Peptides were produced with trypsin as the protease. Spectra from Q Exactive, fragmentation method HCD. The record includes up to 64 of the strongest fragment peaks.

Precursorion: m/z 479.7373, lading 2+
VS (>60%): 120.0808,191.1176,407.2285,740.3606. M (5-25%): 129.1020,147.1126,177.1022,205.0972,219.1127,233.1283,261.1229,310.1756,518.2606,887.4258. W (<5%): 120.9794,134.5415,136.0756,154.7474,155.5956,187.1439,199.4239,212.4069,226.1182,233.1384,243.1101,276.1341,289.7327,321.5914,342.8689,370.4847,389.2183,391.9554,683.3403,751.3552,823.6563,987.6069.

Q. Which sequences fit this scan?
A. AFGFEPYK
Certainty: very high

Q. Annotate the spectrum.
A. 120.0808 (F immonium) | 129.1020 (y1-H2O) | 136.0756 (Y immonium) | 147.1126 (y1) | 177.1022 (internal FG-CO) | 191.1176 (a2) | 205.0972 (internal FG) | 219.1127 (b2) | 233.1283 (internal PY-CO) | 261.1229 (internal PY) | 276.1341 (b3) | 310.1756 (y2) | 389.2183 (y3-H2O) | 407.2285 (y3) | 518.2606 (y4-H2O) | 683.3403 (y5) | 740.3606 (y6) | 887.4258 (y7)

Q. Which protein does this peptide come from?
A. RNA polymerase-binding transcription factor DksA (dksA, A0A2K8UC87), residues 16 to 23.

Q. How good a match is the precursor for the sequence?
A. Computed m/z 479.7371, giving +0.4 ppm error.